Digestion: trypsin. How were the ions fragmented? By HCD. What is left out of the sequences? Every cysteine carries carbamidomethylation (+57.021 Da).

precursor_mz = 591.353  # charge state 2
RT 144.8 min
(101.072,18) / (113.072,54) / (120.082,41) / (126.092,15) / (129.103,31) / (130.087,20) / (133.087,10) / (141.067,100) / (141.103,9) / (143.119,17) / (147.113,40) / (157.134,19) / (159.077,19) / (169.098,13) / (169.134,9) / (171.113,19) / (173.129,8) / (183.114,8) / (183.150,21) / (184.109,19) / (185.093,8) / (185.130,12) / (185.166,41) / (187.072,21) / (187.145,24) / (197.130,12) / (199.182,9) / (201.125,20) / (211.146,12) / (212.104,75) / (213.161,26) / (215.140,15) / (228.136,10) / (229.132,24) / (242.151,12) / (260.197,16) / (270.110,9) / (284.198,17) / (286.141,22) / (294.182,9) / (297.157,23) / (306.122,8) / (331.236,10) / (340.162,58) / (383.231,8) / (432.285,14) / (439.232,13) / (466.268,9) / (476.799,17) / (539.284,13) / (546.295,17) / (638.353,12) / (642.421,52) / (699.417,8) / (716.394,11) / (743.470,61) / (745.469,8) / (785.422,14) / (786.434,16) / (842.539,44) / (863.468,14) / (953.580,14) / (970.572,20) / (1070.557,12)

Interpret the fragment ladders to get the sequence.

The precursor sits at m/z 591.353 with charge 2+, so the neutral mass is 1180.691 Da.

y series, C-terminal end first, starting from the mass of water plus a proton (19.018):
y1 147.113: +128.095 = K
y2 260.197: +113.084 = L/I
y3 331.236: +71.039 = A
y4 432.285: +101.049 = T
y6 642.421: +210.136 = perhaps L/I + P (order unknown)
y7 743.470: +101.049 = T
y8 842.539: +99.069 = V
Between the last y ion and the whole peptide (MH+): 339.16 = a gap that this step does not resolve

b ions in order from the N-terminus, measured from a proton (1.007):
b1 141.067: +140.060 = P with the terminal +43.01
b2 212.104: +71.037 = A
b3 340.162: +128.058 = Q
b4 439.232: +99.070 = V

The steps fix [+43.0058]-PAQVT<gap 210.136>TALK, where a mass stands for residues that they leave open. L = Leu or Ile.

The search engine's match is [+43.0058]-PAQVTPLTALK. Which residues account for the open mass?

Gap 210.136 -> PL (210.137)
The whole peptide comes to 1180.682 Da, against 1180.691 measured.

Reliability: 0.99
Fragment annotation:
* 147.11 = y1 +K
* 260.20 = y2 +L
* 331.24 = y3 +A
* 432.29 = y4 +T
* 642.42 = y6 +PL
* 743.47 = y7 +T
* 842.54 = y8 +V
* 141.07 = b1 +[+43.0058]-P
* 212.10 = b2 +A
* 340.16 = b3 +Q
* 439.23 = b4 +V
* 129.10 = y1-H2O
* 130.09 = y1-NH3
* 953.58 = y9-NH3
* 476.80 = y9-H2O++
* 113.07 = a1
* 184.11 = a2
* 157.13 = AL-CO internal
* 173.13 = VT-CO internal
* 183.11 = VT-H2O internal
* 183.15 = PL-CO internal
* 185.13 = AL internal
* 187.15 = LT-CO internal
* 197.13 = LT-H2O internal
* 201.13 = VT internal
* 211.15 = PL internal
* 215.14 = LT internal
* 228.14 = QV internal
* 383.23 = PLTA internal
* 101.07 = imm Q